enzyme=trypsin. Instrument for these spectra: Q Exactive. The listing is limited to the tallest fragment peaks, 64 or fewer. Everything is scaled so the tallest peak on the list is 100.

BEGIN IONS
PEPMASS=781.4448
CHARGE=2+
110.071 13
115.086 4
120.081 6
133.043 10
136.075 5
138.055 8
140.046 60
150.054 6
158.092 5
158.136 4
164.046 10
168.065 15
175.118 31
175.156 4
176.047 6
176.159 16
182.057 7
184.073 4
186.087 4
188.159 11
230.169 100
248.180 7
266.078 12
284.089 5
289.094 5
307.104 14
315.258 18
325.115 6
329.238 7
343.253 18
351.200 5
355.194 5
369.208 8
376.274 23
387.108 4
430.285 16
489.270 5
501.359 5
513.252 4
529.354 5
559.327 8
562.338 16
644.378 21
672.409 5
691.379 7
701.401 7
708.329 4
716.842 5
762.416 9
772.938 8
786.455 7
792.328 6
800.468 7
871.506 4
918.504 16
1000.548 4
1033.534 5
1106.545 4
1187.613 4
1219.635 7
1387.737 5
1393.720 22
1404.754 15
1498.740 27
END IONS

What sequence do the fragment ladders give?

The precursor's neutral mass is 1560.875 Da, given m/z 781.4448 and charge 2+.

Reading the y ions from the C-terminus, with water plus a proton (19.018) as the start:
y1 376.274: +357.256 = K(+229.16)
y ion 562.338: +186.064 = maybe W, or A + D, or E + G; order not shown
y ion 691.379: +129.041 = E
y ion 762.416: +71.037 = A
y ion 918.504: +156.088 = maybe R, or G + V; order not shown
y ion 1033.534: +115.030 = D
y ion 1219.635: +186.101 = maybe S + V; order not shown
Step from the final y ion to the whole peptide (MH+): 342.25 = L/I with the terminal +229.16

b-ion series, N-terminus onward, starting at 1.007 (a proton):
b1 343.253: +342.246 = L/I with the terminal +229.16
b2 430.285: +87.032 = S
b3 529.354: +99.069 = V
b4 644.378: +115.024 = D
b5 701.401: +57.023 = G
b6 800.468: +99.067 = V
b7 871.506: +71.038 = A
b8 1000.548: +129.042 = E
Mass difference, last b ion to MH+ minus H2O: 543.32 = maybe K(+229.16) + W; order not shown

Combined: [TMT6plex]-LSVDGVAE{186.064}K[TMT6plex]. These steps give only the mass of each gap. I and L are not distinguished.

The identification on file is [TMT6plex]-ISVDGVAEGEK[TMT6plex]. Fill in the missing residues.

186.064: GE, 186.064 by calculation
Total: 1560.876 Da calculated, 1560.875 Da from the precursor.

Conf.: 99%
Peak identities: 230.169 cleaved tag | 376.274 y1 | 644.378 b4 | 343.253 b1 | 315.258 a1 | 918.504 y7 | 430.285 b2 | 562.338 y3 | 762.416 y5 | 701.401 b5 | 1219.635 y10 | 691.379 y4 | 800.468 b6 | 501.359 a3 | 529.354 b3 | 1033.534 y8 | 871.506 b7 | 1000.548 b8